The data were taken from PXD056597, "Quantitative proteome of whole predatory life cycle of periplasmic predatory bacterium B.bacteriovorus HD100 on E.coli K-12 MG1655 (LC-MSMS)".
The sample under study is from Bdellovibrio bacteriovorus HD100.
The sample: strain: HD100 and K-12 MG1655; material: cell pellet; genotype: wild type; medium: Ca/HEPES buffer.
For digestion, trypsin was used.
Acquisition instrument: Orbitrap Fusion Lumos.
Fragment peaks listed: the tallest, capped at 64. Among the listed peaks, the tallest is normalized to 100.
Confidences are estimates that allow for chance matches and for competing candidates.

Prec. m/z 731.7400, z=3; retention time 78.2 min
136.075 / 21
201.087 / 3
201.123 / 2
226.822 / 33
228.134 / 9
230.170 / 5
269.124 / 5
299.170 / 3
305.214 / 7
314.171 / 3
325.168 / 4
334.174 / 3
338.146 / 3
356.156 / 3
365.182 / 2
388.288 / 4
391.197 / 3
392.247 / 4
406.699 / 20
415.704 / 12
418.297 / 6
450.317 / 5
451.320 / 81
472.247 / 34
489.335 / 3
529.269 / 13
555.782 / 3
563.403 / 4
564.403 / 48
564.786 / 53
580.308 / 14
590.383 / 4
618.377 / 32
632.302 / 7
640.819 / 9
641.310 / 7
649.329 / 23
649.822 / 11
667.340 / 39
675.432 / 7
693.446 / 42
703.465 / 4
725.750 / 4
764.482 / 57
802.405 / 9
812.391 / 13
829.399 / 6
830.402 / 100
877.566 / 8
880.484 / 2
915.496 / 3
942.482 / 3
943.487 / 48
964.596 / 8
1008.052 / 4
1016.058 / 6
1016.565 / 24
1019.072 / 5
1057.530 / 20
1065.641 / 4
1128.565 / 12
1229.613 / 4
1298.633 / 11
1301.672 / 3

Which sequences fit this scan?
[+304.2071]-SGMSYINATSIAEIK[+304.2071]
Posterior probability: 99%

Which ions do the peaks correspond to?
451.320 y1
564.403 y2
693.446 y3
764.482 y4
877.566 y5
964.596 y6
1065.641 y7
392.247 b1
580.308 b3
667.340 b4
830.402 b5
943.487 b6
1057.530 b7
1128.565 b8
1229.613 b9
675.432 y3-H2O
649.329 b4-H2O
812.391 b5-H2O
1298.633 b10-H2O
802.405 a5
915.496 a6
201.087 int(AE)
201.123 int(SI)
228.134 int(IN)
299.170 int(INA)
314.171 int(IAE)
391.197 int(YIN)
136.075 imm(Y)
305.214 cleaved tag

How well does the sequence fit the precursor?
Calculated m/z: 731.7409; error: -1.2 ppm.

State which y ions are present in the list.
y1, y2, y3, y4, y5, y6 and y7.